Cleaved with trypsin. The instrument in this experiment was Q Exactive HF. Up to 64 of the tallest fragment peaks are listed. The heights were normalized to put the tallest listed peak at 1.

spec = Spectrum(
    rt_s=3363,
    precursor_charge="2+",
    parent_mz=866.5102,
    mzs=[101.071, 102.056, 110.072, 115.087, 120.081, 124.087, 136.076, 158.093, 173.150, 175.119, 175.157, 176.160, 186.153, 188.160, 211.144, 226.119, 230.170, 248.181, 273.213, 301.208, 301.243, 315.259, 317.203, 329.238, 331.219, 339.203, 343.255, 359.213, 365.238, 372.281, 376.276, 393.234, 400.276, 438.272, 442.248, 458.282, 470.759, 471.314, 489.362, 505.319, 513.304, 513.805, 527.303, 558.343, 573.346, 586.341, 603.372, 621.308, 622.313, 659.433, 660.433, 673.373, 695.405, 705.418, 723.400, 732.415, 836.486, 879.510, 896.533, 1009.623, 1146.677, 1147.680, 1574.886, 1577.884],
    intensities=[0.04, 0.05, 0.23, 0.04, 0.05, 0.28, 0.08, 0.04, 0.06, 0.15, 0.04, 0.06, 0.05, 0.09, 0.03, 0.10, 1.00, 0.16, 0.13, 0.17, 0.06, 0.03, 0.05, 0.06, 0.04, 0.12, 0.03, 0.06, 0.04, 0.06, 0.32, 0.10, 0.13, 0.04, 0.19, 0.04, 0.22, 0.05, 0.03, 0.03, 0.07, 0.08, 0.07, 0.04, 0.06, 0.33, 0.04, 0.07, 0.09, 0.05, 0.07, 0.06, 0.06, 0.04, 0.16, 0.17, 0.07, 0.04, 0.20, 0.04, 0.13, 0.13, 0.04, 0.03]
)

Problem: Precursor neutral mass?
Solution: A neutral mass of 1731.006 Da follows from (m/z − 1.00728) × 2.

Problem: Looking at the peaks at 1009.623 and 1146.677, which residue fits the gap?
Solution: Subtraction gives 137.054, which matches the residue mass of histidine (H) (137.059).

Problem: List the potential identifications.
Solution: [+229.1629]-AVADHIPQLVQGVR
Confidence in the match: 99%
Other contenders: none in contention

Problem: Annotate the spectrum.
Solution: 230.17 (tag ion); 586.34 (b4); 110.07 (H immonium); 896.53 (y8); 301.21 (b1); 723.40 (b5); 175.12 (y1); 400.28 (b2); 1147.68 (y10 13C); 1146.68 (y10); 273.21 (a1); 339.20 (int. IPQ); 836.49 (b6); 695.41 (a5); 372.28 (a2); 471.31 (b3); 158.09 (y1-NH3); 438.27 (int. PQLV); 101.07 (Q immonium); 1009.62 (y9); 879.51 (y8-NH3); 558.34 (y5)

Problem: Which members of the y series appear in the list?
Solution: y1, y5, y8, y9 and y10.

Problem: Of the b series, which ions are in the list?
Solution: b1, b2, b3, b4, b5 and b6.

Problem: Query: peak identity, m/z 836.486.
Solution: Ion b6 is the peak at m/z 836.486: the first 6 residues (AVADHI), charge 1+.